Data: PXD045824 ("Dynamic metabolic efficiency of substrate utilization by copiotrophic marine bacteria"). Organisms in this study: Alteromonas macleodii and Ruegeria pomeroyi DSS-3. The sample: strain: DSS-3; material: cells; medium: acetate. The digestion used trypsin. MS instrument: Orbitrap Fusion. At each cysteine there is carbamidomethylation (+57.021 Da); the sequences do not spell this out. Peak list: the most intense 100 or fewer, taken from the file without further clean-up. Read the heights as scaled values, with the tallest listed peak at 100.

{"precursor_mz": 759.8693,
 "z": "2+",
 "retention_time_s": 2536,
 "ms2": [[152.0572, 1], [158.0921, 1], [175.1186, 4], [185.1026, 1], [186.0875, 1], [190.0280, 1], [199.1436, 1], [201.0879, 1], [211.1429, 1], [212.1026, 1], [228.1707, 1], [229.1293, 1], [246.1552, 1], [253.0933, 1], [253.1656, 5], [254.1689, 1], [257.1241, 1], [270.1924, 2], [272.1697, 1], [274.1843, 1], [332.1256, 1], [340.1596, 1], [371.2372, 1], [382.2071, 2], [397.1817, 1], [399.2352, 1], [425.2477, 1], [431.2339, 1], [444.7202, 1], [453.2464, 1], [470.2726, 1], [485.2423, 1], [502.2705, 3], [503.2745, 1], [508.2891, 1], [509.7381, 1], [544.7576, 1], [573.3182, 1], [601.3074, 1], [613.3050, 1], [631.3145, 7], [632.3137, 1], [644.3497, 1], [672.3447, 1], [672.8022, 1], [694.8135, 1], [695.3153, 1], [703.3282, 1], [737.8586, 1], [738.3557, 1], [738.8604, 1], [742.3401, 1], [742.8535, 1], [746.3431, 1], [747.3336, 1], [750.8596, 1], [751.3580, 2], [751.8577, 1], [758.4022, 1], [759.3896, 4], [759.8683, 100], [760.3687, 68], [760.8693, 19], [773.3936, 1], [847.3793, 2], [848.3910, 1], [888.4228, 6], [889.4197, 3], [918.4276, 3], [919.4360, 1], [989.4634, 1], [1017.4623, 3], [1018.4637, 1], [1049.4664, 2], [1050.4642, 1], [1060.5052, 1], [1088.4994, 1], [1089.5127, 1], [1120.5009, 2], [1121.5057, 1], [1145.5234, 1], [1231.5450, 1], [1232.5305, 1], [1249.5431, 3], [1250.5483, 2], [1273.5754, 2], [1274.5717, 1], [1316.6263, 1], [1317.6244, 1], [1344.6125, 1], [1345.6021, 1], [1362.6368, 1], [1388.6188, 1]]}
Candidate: LREAMATDEAGQAR, 0.99
Molecular formula: C60H103N21O23S | Theoretical neutral mass: 1517.7256 Da | Error: -1.0 ppm | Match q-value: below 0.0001 | Source protein: phosphoenolpyruvate--protein phosphotransferase (SPO3034, Q5LP18) | Protein positions: 16-29 | Taxon: Ruegeria pomeroyi | Observed mass: 1517.724 Da
Marked peaks: y1-NH3 158.0921, y1 175.1186, int GQ 186.0875, int EA 201.0879, y2-NH3 229.1293, y2 246.1552, b2-NH3 253.1656, b2-NH3 M+1 254.1689, int AGQ 257.1241, b2 270.1924, int EAM 332.1256, a3 371.2372, b3-NH3 382.2071, b3 399.2352, y4 431.2339, b8++ 444.7202, b4-NH3 453.2464, b4 470.2726, y5-NH3 485.2423, y5 502.2705, y5 M+1 503.2745, b10++ 544.7576, a5 573.3182, b5 601.3074, y6-H2O 613.3050, y6 631.3145, y6 M+1 632.3137, a6 644.3497, b6 672.3447, b13++ 672.8022, y13-NH3++ 694.8135, y13-NH3++ M+1 695.3153, y13++ 703.3282, y7 746.3431, parent-H2O++ 750.8596, parent-NH3++ 751.3580, parent-NH3++ M+1 751.8577, parent++ 759.8683, parent++ M+1 760.3687, parent++ M+2 760.8693, b7 773.3936, y8 847.3793, b8 888.4228, b8 M+1 889.4197, y9 918.4276, y9 M+1 919.4360, a9 989.4634, b9 1017.4623, b9 M+1 1018.4637, y10 1049.4664, y10 M+1 1050.4642, a10 1060.5052, b10 1088.4994, y11 1120.5009, y11 M+1 1121.5057, b11 1145.5234, y12-H2O 1231.5450, y12-NH3 1232.5305, y12 1249.5431, y12 M+1 1250.5483, b12 1273.5754, b12 M+1 1274.5717, a13 1316.6263, a13 M+1 1317.6244, b13 1344.6125, y13-NH3 1388.6188